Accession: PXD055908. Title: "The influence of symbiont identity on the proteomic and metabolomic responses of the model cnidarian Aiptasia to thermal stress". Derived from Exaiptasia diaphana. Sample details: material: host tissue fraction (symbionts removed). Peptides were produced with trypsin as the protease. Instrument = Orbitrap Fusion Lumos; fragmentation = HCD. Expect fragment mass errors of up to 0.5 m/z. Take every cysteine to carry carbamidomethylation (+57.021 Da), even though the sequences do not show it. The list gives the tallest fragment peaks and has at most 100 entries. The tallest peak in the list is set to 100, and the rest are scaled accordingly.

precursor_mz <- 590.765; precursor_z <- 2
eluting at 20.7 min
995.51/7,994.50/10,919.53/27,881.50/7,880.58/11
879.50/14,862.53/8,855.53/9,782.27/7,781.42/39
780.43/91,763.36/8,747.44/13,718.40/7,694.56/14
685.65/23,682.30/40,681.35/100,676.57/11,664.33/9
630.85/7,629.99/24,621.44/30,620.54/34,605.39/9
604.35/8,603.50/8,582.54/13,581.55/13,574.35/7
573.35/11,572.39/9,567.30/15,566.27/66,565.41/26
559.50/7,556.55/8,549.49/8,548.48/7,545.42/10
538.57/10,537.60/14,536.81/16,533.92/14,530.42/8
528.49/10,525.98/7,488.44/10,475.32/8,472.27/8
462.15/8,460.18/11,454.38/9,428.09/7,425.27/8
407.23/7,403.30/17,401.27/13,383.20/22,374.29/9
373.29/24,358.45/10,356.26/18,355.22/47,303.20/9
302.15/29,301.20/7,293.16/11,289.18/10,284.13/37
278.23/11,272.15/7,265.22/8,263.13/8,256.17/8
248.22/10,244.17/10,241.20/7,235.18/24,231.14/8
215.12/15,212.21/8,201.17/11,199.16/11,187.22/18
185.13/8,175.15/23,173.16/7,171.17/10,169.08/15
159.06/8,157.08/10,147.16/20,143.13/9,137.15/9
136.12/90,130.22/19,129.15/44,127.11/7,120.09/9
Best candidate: EGDVVDYNGGR (99%)
Matched intensity: 44%
Cleavages seen: 8 of 10
Fragment annotation: y(6) (681.35) | y(7) (780.43) | Y immonium (136.12) | y(5) (566.27) | y(6) isotope (682.30) | y(7) isotope (781.42) | b(3)-18 (284.13) | b(3) (302.15) | a(4) (373.29) | y(1) (175.15) | b(4)-18 (383.20) | b(2) (187.22) | y(4) (403.30) | b(2)-18 (169.08) | y(2)-17 (215.12) | y(5) isotope (567.30) | y(8) (879.50) | b(4) (401.27) | y(3) (289.18) | y(9) (994.50) | y(6)-17 (664.33) | a(2) (159.06) | y(7)-17 (763.36) | y(3)-17 (272.15) | y(9) isotope (995.51)